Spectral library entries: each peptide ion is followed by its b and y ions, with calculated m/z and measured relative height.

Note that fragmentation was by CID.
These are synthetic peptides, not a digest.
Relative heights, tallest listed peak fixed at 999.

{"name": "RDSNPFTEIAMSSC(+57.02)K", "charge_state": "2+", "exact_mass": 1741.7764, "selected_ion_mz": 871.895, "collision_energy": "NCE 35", "masses": [272.135, 307.143, 359.167, 394.175, 398.688, 409.693, 463.210, 473.210, 474.215, 481.208, 513.733, 530.757, 566.275, 570.263, 587.268, 612.248, 631.795, 675.311, 683.285, 692.815, 717.331, 718.827, 736.331, 793.845, 796.369, 798.843, 818.379, 925.412, 947.422, 1026.459, 1060.506, 1131.543, 1173.528, 1262.583, 1270.581, 1349.615, 1384.624, 1436.647, 1471.656, 1586.682, 1596.678], "heights": [97, 222, 83, 222, 14, 55, 97, 333, 111, 430, 14, 55, 208, 69, 28, 541, 55, 69, 888, 28, 319, 97, 55, 69, 541, 97, 389, 278, 888, 250, 999, 860, 69, 930, 375, 347, 42, 305, 166, 55, 153], "label": ["b2", "y2", "b3", "y3", "y7^2", "b7^2", "y8^2", "b4", "b8^2", "y4", "y9^2", "b9^2", "b10^2", "b5", "y10^2", "y5", "b11^2", "b12^2", "y6", "y12^2", "b6", "b13^2", "y13^2", "y14^2", "y7", "b14^2", "b7", "y8", "b8", "y9", "b9", "b10", "y10", "b11", "y11", "b12", "y12", "b13", "y13", "y14", "b14"]}

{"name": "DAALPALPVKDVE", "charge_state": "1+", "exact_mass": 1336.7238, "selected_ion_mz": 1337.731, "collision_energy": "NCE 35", "masses": [468.245, 490.251, 539.282, 589.319, 652.366, 686.372, 749.419, 799.456, 848.488, 870.493, 967.546, 976.583, 1080.630, 1091.609, 1151.667, 1190.678, 1222.704], "heights": [20, 110, 320, 10, 210, 999, 20, 210, 40, 20, 939, 40, 210, 460, 120, 769, 529], "label": ["b5", "y4", "b6", "y5", "b7", "y6", "b8", "y7", "b9", "y8", "y9", "b10", "y10", "b11", "y11", "b12", "y12"]}

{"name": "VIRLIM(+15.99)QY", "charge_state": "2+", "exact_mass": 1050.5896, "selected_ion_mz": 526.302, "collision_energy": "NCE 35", "masses": [182.081, 213.160, 310.140, 369.261, 371.736, 435.765, 457.175, 476.768, 482.345, 570.259, 595.429, 683.343, 742.464, 839.444, 870.523, 952.528], "heights": [150, 100, 260, 320, 100, 649, 629, 20, 130, 60, 999, 200, 699, 350, 380, 10], "label": ["y1", "b2", "y2", "b3", "b6^2", "b7^2", "y3", "y7^2", "b4", "y4", "b5", "y5", "b6", "y6", "b7", "y7"]}

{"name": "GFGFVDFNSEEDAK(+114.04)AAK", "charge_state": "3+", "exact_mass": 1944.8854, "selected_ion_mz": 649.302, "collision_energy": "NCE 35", "masses": [205.097, 262.119, 289.187, 409.187, 508.255, 531.325, 588.778, 602.362, 623.282, 662.312, 717.389, 719.826, 769.360, 842.894, 846.432, 871.405, 1062.506], "heights": [60, 60, 20, 70, 60, 30, 30, 20, 20, 40, 30, 210, 999, 120, 40, 569, 10], "label": ["b2", "b3", "y3", "b4", "b5", "y4", "y10^2", "y5", "b6", "y11^2", "y6", "y12^2", "y13^2", "y14^2", "y7", "y15^2", "y9"]}

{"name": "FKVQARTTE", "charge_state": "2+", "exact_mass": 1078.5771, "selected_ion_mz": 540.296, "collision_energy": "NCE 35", "masses": [249.108, 276.171, 365.722, 375.239, 402.714, 416.245, 466.769, 503.298, 506.257, 574.335, 577.294, 705.353, 730.436, 804.421, 831.484, 932.531], "heights": [20, 280, 10, 170, 10, 30, 480, 40, 100, 20, 160, 500, 50, 999, 50, 70], "label": ["y2", "b2", "b6^2", "b3", "y7^2", "b7^2", "b8^2", "b4", "y4", "b5", "y5", "y6", "b6", "y7", "b7", "b8"]}

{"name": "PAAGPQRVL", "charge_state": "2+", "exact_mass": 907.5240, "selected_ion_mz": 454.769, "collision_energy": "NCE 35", "masses": [169.097, 231.170, 240.134, 297.156, 306.695, 335.206, 339.688, 370.724, 387.271, 389.222, 406.243, 515.330, 522.267, 612.383, 669.404, 678.368, 740.441, 777.437, 811.478], "heights": [350, 10, 250, 180, 90, 40, 230, 120, 100, 689, 50, 20, 40, 509, 549, 20, 999, 20, 180], "label": ["b2", "y2", "b3", "b4", "y5^2", "y6^2", "b7^2", "y7^2", "y3", "b8^2", "y8^2", "y4", "b6", "y5", "y6", "b7", "y7", "b8", "y8"]}

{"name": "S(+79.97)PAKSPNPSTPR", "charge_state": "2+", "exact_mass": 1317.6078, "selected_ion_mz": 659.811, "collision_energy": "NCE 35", "masses": [265.058, 272.172, 336.096, 373.219, 384.704, 428.220, 464.190, 492.267, 527.786, 551.223, 557.304, 576.312, 671.347, 762.318, 768.400, 855.432, 983.527, 1047.451], "heights": [20, 70, 60, 20, 40, 30, 60, 490, 869, 60, 100, 999, 20, 30, 370, 509, 180, 30], "label": ["b2", "y2", "b3", "y3", "y7^2", "y8^2", "b4", "y9^2", "y10^2", "b5", "y5", "y11^2", "y6", "b7", "y7", "y8", "y9", "b10"]}

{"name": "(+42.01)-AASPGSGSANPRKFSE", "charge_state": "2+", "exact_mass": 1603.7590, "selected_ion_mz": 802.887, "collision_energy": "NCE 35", "masses": [272.124, 382.161, 510.256, 546.775, 590.291, 618.802, 666.357, 667.328, 685.844, 710.844, 728.321, 729.360, 746.363, 763.410, 877.453, 948.490, 1035.522, 1092.543, 1095.518, 1179.575, 1223.613, 1236.597, 1333.650], "heights": [20, 20, 20, 20, 40, 30, 10, 999, 60, 280, 20, 40, 160, 200, 70, 50, 40, 90, 20, 30, 20, 50, 200], "label": ["b3", "y3", "y4", "y10^2", "y11^2", "y12^2", "y5", "y13^2", "b14^2", "y14^2", "b9", "b15^2", "y15^2", "y6", "y7", "y8", "y9", "y10", "b12", "y11", "b13", "y12", "y13"]}

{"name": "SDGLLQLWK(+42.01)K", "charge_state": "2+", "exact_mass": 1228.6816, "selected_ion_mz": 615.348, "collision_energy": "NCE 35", "masses": [203.066, 260.088, 317.218, 373.172, 429.266, 486.256, 503.298, 514.319, 542.295, 571.832, 727.398, 744.440, 857.524, 913.478, 970.608, 1027.630, 1083.583], "heights": [60, 230, 509, 260, 70, 420, 889, 310, 60, 80, 440, 989, 999, 200, 70, 100, 779], "label": ["b2", "b3", "y2", "b4", "y6^2", "b5", "y3", "y8^2", "b9^2", "y9^2", "b7", "y5", "y6", "b8", "y7", "y8", "b9"]}

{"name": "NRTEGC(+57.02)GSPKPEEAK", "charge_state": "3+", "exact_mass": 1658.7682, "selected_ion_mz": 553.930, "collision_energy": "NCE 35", "masses": [218.150, 271.151, 279.635, 287.148, 347.193, 372.199, 388.161, 399.721, 431.677, 443.237, 471.748, 476.235, 501.242, 558.263, 573.288, 580.274, 592.777, 644.796, 657.299, 695.319, 718.294, 721.820, 757.339, 773.370, 775.315, 798.436, 862.347, 885.468, 942.489, 959.400, 1087.495, 1159.541], "heights": [577, 111, 44, 44, 178, 67, 44, 244, 67, 44, 44, 444, 266, 89, 621, 133, 44, 111, 555, 155, 222, 999, 311, 44, 222, 422, 999, 44, 89, 22, 67, 22], "label": ["y2", "b2", "b5^2", "y5^2", "y3", "b3", "b7^2", "y7^2", "b8^2", "y8^2", "y9^2", "y4", "b4", "b5", "y5", "y11^2", "b11^2", "y12^2", "b12^2", "y13^2", "b6", "b13^2", "b14^2", "y14^2", "b7", "y7", "b8", "y8", "y9", "b9", "b10", "y11"]}